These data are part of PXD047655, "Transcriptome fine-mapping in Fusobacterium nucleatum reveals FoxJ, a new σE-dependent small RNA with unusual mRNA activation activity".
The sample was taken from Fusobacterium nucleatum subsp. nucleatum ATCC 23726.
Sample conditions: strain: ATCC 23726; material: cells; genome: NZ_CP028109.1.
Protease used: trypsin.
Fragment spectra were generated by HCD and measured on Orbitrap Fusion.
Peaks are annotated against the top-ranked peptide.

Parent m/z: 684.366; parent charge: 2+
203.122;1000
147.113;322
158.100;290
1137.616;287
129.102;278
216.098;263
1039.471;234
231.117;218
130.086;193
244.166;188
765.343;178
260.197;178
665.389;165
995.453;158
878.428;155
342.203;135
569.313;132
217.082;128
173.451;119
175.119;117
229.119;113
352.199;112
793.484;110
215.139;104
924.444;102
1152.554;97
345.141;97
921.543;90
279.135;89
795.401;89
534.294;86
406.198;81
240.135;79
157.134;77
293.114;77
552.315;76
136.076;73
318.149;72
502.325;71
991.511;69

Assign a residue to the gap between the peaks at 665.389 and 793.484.
Subtraction gives 128.095, which matches the residue mass of lysine (K) (128.095).

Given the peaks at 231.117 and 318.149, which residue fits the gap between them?
The gap comes to 87.032. The residue that fits is serine (S), residue mass 87.032.

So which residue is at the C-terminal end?
Lysine (K).

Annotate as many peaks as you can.
129.102 is y1-H2O | 130.086 is y1-NH3 | 136.076 is immonium Y | 147.113 is y1 | 203.122 is a2 | 217.082 is internal SE | 231.117 is b2 | 260.197 is y2 | 293.114 is internal YE | 318.149 is b3 | 345.141 is internal SEQ | 406.198 is internal YEI | 502.325 is y4 | 534.294 is internal KYEI | 569.313 is y9++ | 665.389 is y5 | 793.484 is y6 | 921.543 is y7 | 995.453 is b8 | 1137.616 is y9

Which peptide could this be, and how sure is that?
* MVSEQKYEIIK (confidence 0.99)
Probably co-isolated: TNIDENETYIR (2+), giving 175.119 is y1 | 216.098 is b2 | 552.315 is y4 | 795.401 is y6 | 924.444 is y7 | 1039.471 is y8 | 1152.554 is y9